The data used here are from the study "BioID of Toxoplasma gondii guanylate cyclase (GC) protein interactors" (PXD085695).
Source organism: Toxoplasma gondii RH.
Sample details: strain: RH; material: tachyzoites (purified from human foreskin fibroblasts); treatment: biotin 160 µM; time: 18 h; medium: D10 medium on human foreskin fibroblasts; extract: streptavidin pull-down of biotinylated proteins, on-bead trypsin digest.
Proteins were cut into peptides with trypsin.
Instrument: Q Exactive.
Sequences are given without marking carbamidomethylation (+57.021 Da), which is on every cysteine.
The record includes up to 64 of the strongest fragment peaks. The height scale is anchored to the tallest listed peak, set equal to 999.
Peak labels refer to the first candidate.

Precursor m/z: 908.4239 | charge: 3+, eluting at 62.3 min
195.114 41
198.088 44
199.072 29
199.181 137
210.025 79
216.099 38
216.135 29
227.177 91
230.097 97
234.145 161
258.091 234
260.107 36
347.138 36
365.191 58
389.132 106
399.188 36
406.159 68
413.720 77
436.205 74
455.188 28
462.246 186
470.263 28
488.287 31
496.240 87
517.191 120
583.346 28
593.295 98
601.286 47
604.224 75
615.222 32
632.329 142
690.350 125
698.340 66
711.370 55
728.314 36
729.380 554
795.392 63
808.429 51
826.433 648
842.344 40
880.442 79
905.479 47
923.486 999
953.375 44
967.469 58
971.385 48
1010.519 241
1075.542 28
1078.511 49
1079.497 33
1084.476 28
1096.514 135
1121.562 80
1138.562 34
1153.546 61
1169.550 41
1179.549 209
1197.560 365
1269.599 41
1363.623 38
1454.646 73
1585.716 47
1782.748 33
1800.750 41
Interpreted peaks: y2 (234.145), y4 (436.205), y6 (632.329), y7 (729.380), y7++ (365.191), y8 (826.433), y8++ (413.720), y9 (923.486), y9++ (462.246), y10 (1010.519), b2 (227.177), b4 (470.263), b5 (583.346), b7 (880.442), b8 (967.469), b9 (1096.514), b10 (1197.560), b12 (1454.646), y2-H2O (216.135), y7-H2O (711.370), y8-H2O (808.429), y9-H2O (905.479), b9-H2O (1078.511), b10-H2O (1179.549), a2 (199.181), int PP (195.114), int QS-H2O (198.088), int QS (216.099), int PC-CO (230.097), int PC (258.091), int MQ (260.107), int MQS (347.138), int PCM (389.132), int PVSD (399.188), int HSET (455.188), int PPPPV (488.287), int PPVSD (496.240), int PCMQ (517.191), int PPPVSD (593.295), int PCMQS (604.224)
Peptide call: LLENLCHSETPCMQSPPPPVSDSK
How sure: 0.99
Mods: only the fixed ones | Molecular formula: C114H183N31O40S3 | Intensity explained: 83% | Measured neutral mass: 2722.250 Da | Order taken from the database: E3-N4, C6-H7, P11-C12, M13-Q14, P19-V20, S21-D22, S23-K24